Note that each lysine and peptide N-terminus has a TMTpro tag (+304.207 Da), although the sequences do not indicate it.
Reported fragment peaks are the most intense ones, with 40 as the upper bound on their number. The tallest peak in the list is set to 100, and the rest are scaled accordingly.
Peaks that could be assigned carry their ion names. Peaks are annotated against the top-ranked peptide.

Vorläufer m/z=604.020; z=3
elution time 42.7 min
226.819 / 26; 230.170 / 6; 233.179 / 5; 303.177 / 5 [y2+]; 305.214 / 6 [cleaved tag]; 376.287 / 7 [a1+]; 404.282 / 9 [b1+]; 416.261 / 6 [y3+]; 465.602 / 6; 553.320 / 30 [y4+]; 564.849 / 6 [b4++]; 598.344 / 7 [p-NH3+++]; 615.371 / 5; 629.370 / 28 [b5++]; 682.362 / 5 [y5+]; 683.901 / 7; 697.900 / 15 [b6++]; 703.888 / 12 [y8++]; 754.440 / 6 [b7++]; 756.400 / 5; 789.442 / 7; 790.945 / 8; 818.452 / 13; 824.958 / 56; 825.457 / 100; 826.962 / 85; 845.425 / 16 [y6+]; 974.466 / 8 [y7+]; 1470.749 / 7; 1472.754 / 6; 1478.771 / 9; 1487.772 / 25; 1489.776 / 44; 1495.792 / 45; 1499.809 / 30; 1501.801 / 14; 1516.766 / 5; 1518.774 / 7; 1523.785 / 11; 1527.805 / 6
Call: VKEYEHLQR
Confidence: 0.99
Mods: only the fixed ones; Molecular formula: C69[13C]14H134N18[15N]4O22

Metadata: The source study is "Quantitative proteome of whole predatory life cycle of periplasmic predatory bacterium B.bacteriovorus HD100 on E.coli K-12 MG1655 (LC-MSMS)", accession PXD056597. Organism(s): Bdellovibrio bacteriovorus HD100. Experimental condition: strain: HD100 and K-12 MG1655; material: cell pellet; genotype: wild type; medium: Ca/HEPES buffer. Enzyme used for proteolysis: trypsin. The peptides were measured on Orbitrap Fusion Lumos.